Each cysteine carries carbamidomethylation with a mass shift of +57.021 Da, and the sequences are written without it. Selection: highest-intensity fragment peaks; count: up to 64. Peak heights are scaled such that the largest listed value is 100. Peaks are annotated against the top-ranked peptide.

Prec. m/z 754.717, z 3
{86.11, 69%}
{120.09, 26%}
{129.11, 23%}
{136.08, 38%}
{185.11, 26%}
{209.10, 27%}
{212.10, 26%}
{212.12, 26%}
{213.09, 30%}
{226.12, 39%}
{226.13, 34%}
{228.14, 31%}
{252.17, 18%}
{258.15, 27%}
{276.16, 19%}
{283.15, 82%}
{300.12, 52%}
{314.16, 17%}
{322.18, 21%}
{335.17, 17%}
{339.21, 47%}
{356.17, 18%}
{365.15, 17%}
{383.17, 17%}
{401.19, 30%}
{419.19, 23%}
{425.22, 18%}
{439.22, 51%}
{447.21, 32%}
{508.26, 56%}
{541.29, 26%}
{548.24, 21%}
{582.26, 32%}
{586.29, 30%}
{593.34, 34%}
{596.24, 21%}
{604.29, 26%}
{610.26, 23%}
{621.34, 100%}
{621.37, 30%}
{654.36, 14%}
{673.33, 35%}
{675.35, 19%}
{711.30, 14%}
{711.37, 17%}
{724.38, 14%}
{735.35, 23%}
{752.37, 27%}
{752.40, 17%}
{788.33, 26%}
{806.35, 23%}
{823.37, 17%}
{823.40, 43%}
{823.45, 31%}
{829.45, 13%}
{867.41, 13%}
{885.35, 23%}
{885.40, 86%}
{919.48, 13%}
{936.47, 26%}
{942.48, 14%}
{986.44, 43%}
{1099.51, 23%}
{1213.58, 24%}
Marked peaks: y_2 at 276.16; y_3 at 439.22; y_4 at 586.29; y_5 at 673.33; y_7 at 885.40; y_8 at 986.44; y_9 at 1099.51; y_10 at 1213.58; b_2 at 212.10; b_5 at 508.26; b_6 at 621.34; b_7 at 752.37; b_8 at 823.40; y_2-18 at 258.15; y_12-18^2+ at 711.37; b_7-17 at 735.35; b_9-17 at 919.48; a_7 at 724.38; int PQIMAI at 654.36
Candidates, best first:
1. PNAPQIMAILNLTPDSFYEK	98%
Mods: none
Elemental formula: C103H160N24O31S
Backbone bonds with an ion: 13 of 19
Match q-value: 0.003
Precursor neutral mass: 2261.129 Da

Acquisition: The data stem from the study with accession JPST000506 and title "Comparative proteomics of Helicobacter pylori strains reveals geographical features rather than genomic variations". The sample: organism: Helicobacter pylori. Enzyme used for proteolysis: trypsin.